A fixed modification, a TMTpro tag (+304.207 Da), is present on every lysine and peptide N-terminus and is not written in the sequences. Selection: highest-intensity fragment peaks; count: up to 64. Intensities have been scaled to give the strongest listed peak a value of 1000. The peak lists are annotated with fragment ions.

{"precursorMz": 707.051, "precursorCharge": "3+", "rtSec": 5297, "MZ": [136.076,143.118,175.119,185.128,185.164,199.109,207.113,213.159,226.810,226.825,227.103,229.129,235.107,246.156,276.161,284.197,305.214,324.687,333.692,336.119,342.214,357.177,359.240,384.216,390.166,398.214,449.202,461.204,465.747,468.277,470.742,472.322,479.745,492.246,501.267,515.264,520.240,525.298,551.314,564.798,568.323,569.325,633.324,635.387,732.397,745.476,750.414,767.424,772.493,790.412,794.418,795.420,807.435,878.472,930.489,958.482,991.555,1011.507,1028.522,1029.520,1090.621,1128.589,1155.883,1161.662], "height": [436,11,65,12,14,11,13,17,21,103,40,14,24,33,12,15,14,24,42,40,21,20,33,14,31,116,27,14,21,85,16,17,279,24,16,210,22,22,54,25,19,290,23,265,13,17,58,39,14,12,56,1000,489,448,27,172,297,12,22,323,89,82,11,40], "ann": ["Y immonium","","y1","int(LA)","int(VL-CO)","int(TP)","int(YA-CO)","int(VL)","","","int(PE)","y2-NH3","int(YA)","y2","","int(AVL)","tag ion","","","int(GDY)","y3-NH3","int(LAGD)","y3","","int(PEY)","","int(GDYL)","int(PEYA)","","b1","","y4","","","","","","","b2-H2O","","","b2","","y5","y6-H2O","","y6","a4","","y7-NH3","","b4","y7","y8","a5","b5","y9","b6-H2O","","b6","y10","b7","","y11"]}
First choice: YTPEYAVLAGDYLLAR (0.99)
Theoretical neutral mass: 2118.1322 Da | Matched intensity: 80% | Cleavages seen: 14 of 15 | Taxon: Bdellovibrio bacteriovorus | Neutral mass: 2118.131 Da

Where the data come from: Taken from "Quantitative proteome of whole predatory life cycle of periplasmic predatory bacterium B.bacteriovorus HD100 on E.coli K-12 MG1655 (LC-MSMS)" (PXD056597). Sample origin: Bdellovibrio bacteriovorus HD100. Experimental condition: strain: HD100 and K-12 MG1655; material: cell pellet; genotype: wild type; medium: Ca/HEPES buffer. Proteins were subjected to digestion with trypsin. Run on Orbitrap Fusion Lumos.